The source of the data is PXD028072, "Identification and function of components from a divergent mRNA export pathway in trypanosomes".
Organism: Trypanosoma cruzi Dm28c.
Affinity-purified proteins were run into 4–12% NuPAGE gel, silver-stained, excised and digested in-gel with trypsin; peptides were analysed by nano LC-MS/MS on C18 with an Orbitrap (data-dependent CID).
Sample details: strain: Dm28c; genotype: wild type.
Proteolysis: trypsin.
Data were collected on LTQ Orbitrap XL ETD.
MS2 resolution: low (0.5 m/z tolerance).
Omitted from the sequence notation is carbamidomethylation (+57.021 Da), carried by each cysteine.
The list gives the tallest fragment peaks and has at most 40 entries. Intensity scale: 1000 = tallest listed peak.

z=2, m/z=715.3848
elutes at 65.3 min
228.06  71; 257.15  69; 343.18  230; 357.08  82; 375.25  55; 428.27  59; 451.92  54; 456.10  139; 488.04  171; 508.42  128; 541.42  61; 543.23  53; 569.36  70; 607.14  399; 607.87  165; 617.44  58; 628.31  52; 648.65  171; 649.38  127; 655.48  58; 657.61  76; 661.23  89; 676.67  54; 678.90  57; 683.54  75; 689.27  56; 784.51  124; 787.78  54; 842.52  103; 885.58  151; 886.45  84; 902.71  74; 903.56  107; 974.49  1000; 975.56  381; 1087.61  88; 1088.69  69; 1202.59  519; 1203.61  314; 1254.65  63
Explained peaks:
- y8, 974.49
- y10, 1202.59
- y8 isotope, 975.56
- y10 isotope, 1203.61
- b3, 343.18
- y8^2, 488.04
- b4, 456.10
- y11-H2O^2, 649.38
- y9, 1087.61
- b2, 228.06
- y9 isotope, 1088.69
- a4, 428.27
- y5, 617.44
- y3, 375.25
Peptide candidates: {"NIDLPM[Oxidation]LEIDLK": "very strong"}
Mods: oxidation on M6
Elemental formula: C63H108N14O21S
Matched intensity: 56%
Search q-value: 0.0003
Source protein: Thiol-dependent reductase 1 (TCDM_06784, V5DBY4)
Taxon: Trypanosoma cruzi
Neutral mass: 1428.755 Da
Residues whose order the peaks leave open: N1-I2, P5-L7, E8-I9, D10-K12